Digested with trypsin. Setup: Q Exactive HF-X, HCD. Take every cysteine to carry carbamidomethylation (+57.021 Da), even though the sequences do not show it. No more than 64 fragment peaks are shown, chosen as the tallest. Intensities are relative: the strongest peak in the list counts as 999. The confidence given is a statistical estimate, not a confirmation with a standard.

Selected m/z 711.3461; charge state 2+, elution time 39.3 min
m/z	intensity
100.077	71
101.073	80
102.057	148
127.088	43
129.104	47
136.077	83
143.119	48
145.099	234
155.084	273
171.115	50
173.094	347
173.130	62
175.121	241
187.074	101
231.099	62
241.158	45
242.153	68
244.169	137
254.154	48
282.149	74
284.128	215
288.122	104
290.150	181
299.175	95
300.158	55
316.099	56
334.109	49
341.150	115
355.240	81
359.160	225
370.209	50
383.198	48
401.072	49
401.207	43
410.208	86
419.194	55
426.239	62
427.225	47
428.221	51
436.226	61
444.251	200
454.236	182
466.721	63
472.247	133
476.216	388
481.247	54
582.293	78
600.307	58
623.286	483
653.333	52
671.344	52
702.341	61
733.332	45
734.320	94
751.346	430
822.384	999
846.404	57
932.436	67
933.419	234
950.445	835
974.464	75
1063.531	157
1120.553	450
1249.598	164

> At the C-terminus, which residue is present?
Residue: arginine (R).

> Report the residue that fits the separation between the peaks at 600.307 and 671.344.
The gap is 71.037, which matches alanine (A), residue mass 71.037.

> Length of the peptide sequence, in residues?
Residue count: 13.

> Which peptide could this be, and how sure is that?
ATEGLQAQFGEDR [confident, 99%]

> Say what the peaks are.
Q immonium at 101.073, E immonium at 102.057, GL-28 internal at 143.119, a2 at 145.099, b2-18 at 155.084, GL internal at 171.115, b2 at 173.094, y1 at 175.121, EG internal at 187.074, TE internal at 231.099, LQ internal at 242.153, EGL-18 internal at 282.149, b3-18 at 284.128, TEG internal at 288.122, y2 at 290.150, GLQ internal at 299.175, EGL internal at 300.158, b4-18 at 341.150, b4 at 359.160, TEGL internal at 401.207, y3 at 419.194, EGLQ internal at 428.221, a5 at 444.251, b5-18 at 454.236, y8-18^2 at 466.721, b5 at 472.247, y4 at 476.216, b6-18 at 582.293, b6 at 600.307, y5 at 623.286, b7-18 at 653.333, b7 at 671.344, parent-18^2 at 702.341, y6-18 at 733.332, y6-17 at 734.320, y6 at 751.346, y7 at 822.384, y8-18 at 932.436, y8-17 at 933.419, y8 at 950.445, y9 at 1063.531, y10 at 1120.553, y11 at 1249.598